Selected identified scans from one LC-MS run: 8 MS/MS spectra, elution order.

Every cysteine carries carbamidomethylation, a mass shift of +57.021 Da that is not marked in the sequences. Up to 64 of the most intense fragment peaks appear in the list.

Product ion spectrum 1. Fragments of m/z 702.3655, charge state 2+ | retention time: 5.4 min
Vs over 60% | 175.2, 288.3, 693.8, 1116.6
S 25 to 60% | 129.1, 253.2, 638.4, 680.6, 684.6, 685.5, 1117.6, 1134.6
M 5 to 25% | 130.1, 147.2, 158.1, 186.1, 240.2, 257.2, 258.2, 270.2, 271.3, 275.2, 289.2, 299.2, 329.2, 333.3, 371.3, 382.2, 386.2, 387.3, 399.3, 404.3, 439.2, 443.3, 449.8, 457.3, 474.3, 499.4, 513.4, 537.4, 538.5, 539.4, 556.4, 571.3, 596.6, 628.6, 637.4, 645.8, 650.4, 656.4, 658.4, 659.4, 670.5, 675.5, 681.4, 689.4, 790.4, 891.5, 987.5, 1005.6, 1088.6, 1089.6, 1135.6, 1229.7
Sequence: LRENTTSQGEIR 99%
Matched peaks:
288.3,y2
1116.6,b10
175.2,y1
693.8,prec-H2O++
1117.6,b10 iso1
1134.6,y10
253.2,b2-NH3
1005.6,y9
457.3,y4-NH3
271.3,y2-NH3
790.4,y7
689.4,y6
987.5,b9
891.5,y8
513.4,b4
270.2,b2
1135.6,y10 iso1
474.3,y4
1229.7,b11
399.3,b3
382.2,b3-NH3
371.3,a3

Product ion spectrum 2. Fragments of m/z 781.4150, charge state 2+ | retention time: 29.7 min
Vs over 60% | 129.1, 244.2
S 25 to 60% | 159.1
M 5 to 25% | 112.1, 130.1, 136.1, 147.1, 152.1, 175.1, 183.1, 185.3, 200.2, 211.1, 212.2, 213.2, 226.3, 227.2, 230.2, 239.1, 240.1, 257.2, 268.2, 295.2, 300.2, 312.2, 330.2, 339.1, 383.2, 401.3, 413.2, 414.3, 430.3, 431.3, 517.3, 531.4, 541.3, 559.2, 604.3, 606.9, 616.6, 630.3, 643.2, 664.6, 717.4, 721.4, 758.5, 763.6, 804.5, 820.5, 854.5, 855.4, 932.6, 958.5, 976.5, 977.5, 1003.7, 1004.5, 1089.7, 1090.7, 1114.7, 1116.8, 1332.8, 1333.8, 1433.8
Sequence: KTSELAQSLSSWPK 99%
Matched peaks:
244.2,y2
129.1,y1-H2O
159.1,imm(W)
147.1,y1
226.3,y2-H2O
430.3,y3
1003.7,y9
804.5,y7
1332.8,y12
717.4,y6
758.5,b7
1004.5,y9 iso1
932.6,y8
1116.8,y10
517.3,y4
604.3,y5
630.3,b6
413.2,y3-NH3
300.2,b3-NH3
230.2,b2
1433.8,y13
541.3,b5-H2O
212.2,b2-H2O
531.4,a5
1333.8,y12 iso1
431.3,y3 iso1
1114.7,b11-H2O
958.5,b9

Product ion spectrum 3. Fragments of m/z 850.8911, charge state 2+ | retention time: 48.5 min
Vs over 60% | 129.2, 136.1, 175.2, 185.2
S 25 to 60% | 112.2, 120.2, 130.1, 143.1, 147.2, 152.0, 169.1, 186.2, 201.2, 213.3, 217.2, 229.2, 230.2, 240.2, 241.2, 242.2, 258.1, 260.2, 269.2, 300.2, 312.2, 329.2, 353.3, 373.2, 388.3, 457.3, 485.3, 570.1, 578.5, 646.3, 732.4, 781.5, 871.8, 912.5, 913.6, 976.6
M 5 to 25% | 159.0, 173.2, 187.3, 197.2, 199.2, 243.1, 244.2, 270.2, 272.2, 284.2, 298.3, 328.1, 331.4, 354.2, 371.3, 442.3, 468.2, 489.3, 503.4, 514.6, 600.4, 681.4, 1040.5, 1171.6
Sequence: VLDTTMQMYEQWR 99%
Matched peaks:
136.1,imm(Y)
185.2,a2
175.2,y1
213.3,b2
912.5,y6
781.5,y5
300.2,a3
1040.5,y7
159.0,imm(W)
1171.6,y8
328.1,b3
489.3,y3
600.4,y4-H2O

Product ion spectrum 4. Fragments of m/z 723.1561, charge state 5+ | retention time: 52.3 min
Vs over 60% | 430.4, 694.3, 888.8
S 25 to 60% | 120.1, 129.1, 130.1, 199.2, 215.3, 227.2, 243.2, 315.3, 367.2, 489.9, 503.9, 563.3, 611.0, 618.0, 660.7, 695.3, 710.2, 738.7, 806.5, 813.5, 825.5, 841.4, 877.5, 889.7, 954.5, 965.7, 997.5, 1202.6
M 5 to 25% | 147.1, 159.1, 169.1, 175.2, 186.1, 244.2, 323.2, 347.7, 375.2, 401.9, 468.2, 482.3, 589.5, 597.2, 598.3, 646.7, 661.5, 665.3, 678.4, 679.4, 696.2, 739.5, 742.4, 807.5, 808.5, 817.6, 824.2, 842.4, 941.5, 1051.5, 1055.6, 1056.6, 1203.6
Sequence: IIAVGHQHHLNVVGWNPGPALSVSMGDMPDDGYK 90%
Matched peaks:
694.3,y6
888.8,b16++
611.0,b11++
660.7,b12++
825.5,y7
738.7,b14++
695.3,y6 iso1
227.2,b2
710.2,b13++
1202.6,b11-H2O
130.1,y1-NH3
965.7,b18++
367.2,y3
199.2,a2 or b4++
997.5,y9
129.1,y1-H2O
147.1,y1
1203.6,b11-H2O iso1
482.3,y4
597.2,y5
159.1,imm(W)
347.7,y6++

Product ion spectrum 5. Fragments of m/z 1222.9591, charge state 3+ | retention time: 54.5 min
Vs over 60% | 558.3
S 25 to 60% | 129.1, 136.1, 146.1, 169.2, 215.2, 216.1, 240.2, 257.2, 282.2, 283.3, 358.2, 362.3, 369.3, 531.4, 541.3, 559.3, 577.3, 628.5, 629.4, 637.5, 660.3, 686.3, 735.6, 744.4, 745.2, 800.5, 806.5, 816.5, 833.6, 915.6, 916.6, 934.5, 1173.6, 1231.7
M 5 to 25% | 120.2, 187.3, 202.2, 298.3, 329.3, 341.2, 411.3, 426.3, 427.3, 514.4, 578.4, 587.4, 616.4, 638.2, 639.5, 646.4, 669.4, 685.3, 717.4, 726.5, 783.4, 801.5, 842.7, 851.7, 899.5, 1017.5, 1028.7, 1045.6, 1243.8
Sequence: QQPGHEGVTQQTLTLTFNSSGVLTNIDNKPALSGN 90%
Matched peaks:
558.3,y6
800.5,y8
816.5,b8-NH3
257.2,b2
686.3,y7
240.2,b2-NH3
559.3,y6 iso1
541.3,y6-NH3
915.6,y9
934.5,b9
660.3,b6-NH3
1173.6,b11-NH3
1045.6,b10-NH3
120.2,imm(F)
801.5,y8 iso1
1243.8,y12
783.4,y8-NH3
669.4,y7-NH3
1028.7,y10
411.3,b4
717.4,b7-NH3
646.4,b12++

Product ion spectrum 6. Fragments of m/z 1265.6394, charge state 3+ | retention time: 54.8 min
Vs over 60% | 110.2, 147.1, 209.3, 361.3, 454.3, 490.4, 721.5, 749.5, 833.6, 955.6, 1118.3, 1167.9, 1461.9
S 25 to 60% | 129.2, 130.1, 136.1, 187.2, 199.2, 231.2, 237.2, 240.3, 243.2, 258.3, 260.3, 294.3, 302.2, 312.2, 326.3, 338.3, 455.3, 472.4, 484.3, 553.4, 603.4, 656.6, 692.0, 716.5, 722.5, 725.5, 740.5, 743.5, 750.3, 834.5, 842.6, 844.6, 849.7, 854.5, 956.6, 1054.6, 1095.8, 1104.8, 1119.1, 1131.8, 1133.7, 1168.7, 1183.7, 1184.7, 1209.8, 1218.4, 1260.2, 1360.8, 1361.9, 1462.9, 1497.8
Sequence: ESLEQRPDVEQADVSITEAHVTGTASAEQLIETIK 99%
Matched peaks:
1118.3,b20++
749.5,b13++
147.1,y1
955.6,b8
490.4,y4
1167.9,b21++
110.2,imm(H)
361.3,y3
1461.9,y14
129.2,y1-H2O
603.4,y5
842.6,b15++
1462.9,y14 iso1
743.5,b6
260.3,y2
656.6,b11++
1183.7,b10
1497.8,b13
1054.6,b9
312.2,b3-H2O
1360.8,y13
956.6,b8 iso1
716.5,y6
1184.7,b10 iso1
1218.4,b22++
1131.8,y10
692.0,b12++
1361.9,y13 iso1
302.2,a3
844.6,y7
199.2,b2-H2O

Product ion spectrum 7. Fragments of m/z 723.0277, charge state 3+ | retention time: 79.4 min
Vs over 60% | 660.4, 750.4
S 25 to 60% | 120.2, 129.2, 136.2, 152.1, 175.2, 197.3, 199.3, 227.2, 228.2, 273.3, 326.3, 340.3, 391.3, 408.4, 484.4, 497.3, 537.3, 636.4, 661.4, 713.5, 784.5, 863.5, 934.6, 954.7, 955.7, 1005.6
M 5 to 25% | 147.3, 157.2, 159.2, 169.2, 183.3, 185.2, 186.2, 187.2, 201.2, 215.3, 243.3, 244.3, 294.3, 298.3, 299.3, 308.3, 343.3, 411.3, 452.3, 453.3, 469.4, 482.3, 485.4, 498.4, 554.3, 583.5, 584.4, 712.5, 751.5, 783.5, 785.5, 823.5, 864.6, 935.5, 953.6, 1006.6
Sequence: (pyro)-QITGNYYPELAALNVENFK 99%
Matched peaks:
660.4,b6
750.4,y6
136.2,imm(Y)
197.3,a2
326.3,b3
934.6,y8
537.3,y4
863.5,y7
408.4,y3
497.3,b5
1005.6,y9
661.4,b6 iso1
129.2,y1-H2O
120.2,imm(F)
636.4,y5
391.3,y3-NH3
751.5,y6 iso1
294.3,y2
298.3,a3
935.5,y8 iso1
823.5,b7
308.3,b3-H2O
864.6,y7 iso1
1006.6,y9 iso1
147.3,y1

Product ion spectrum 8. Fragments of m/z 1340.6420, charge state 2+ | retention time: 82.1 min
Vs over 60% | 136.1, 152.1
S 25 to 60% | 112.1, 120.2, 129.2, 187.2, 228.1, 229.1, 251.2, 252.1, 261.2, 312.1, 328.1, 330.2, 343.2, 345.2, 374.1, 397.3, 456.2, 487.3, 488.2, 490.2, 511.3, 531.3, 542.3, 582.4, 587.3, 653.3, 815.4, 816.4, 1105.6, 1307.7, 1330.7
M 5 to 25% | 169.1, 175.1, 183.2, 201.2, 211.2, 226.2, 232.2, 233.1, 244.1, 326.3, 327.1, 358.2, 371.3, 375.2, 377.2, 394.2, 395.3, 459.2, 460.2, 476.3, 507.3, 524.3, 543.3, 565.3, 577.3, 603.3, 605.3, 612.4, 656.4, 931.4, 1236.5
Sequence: LDVQFDNVEEAIAMSAMYAANHLK 99%
Matched peaks:
136.1,imm(Y)
397.3,y3
653.3,y6
1307.7,y12
511.3,y4
328.1,b3
582.4,y5
1105.6,y10
129.2,y1-H2O
816.4,y7
815.4,b7-NH3
456.2,b4
120.2,imm(F)
201.2,a2
603.3,b5
211.2,b2-H2O
931.4,b8
1236.5,y11
565.3,y5-NH3

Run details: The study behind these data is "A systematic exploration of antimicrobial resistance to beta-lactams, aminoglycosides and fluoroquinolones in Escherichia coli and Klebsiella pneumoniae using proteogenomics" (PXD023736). Sample from Escherichia coli. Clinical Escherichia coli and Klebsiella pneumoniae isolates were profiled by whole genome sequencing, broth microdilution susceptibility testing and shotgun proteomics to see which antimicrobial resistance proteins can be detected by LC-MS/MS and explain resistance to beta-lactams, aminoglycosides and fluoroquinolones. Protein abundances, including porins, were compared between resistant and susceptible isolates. Proteins were cut into peptides with trypsin. Instrument: Orbitrap Fusion Lumos, HCD. MS2 resolution: low (0.5 m/z tolerance).